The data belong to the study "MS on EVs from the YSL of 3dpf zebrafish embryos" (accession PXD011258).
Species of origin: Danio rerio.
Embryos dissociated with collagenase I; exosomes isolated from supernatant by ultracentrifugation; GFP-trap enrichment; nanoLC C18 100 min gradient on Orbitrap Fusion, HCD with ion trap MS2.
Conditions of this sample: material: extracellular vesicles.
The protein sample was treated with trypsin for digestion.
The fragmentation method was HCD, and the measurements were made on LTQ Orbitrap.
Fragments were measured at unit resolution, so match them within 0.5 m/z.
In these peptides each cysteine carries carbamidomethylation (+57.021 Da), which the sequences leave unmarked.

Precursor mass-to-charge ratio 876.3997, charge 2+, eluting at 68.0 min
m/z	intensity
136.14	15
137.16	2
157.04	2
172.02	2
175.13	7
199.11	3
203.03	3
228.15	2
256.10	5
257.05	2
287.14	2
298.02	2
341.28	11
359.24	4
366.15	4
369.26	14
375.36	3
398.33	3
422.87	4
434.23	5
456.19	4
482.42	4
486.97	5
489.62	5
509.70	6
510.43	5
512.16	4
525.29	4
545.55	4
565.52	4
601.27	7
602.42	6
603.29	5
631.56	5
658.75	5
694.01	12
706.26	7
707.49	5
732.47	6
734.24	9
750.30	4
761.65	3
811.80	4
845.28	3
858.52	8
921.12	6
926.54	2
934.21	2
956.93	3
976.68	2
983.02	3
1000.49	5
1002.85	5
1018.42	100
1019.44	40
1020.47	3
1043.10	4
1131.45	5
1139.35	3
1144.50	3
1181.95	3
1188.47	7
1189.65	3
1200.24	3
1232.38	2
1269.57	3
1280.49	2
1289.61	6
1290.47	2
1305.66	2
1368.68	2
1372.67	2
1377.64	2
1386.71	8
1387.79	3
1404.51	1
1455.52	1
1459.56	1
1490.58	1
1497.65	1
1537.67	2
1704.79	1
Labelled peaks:
- imm. Y, 136.14
- y1-H2O, 157.04
- b2, 203.03
- y3-H2O, 341.28
- y3, 359.24
- b3, 366.15
- y4-H2O, 456.19
- y9 2+, 509.70
- y13 2+, 694.01
- a7, 706.26
- b7, 734.24
- y9-H2O, 1000.49
- y9, 1018.42
- y9 13C, 1019.44
- y10, 1131.45
- y11, 1188.47
- y11 13C, 1189.65
- y12, 1289.61
- y12 13C, 1290.47
- y13, 1386.71
- y13 13C, 1387.79
Leading candidate: SDYPTGIPECGTDALR
Conf.: 99%
Could also be: nothing close
Modified residues: only the fixed ones
Elemental formula: C73H114N20O28S
Monoisotopic mass: 1750.7832 Da
Mass error: +0.9 ppm
Share of listed intensity explained: 54%
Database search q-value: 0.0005
Precursor neutral mass: 1750.785 Da